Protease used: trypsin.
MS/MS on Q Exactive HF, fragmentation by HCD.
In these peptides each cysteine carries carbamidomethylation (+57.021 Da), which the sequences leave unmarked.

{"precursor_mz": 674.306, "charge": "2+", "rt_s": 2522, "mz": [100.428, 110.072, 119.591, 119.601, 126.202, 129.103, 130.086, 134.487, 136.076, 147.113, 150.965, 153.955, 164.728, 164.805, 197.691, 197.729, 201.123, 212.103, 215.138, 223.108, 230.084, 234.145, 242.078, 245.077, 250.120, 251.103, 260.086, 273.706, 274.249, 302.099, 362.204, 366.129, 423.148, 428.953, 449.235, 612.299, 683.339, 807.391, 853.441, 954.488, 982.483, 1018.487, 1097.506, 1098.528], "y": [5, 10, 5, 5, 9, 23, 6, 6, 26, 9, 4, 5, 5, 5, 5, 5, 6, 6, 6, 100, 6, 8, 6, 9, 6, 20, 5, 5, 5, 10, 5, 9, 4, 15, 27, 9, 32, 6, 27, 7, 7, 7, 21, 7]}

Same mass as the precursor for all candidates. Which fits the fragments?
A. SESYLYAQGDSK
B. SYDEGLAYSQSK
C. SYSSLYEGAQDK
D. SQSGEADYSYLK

Choice B, SYDEGLAYSQSK. Matched b and y ions: 2 for A, 11 for B, 3 for C and 1 for D.

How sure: very strong
Ion assignments: {"129.103": "y1-H2O", "130.086": "y1-NH3", "136.076": "Y immonium", "147.113": "y1", "223.108": "a2", "234.145": "y2", "245.077": "internal DE", "251.103": "b2", "302.099": "internal DEG", "362.204": "y3", "366.129": "b3", "449.235": "y4", "612.299": "y5", "683.339": "y6", "853.441": "y8", "982.483": "y9", "1097.506": "y10"}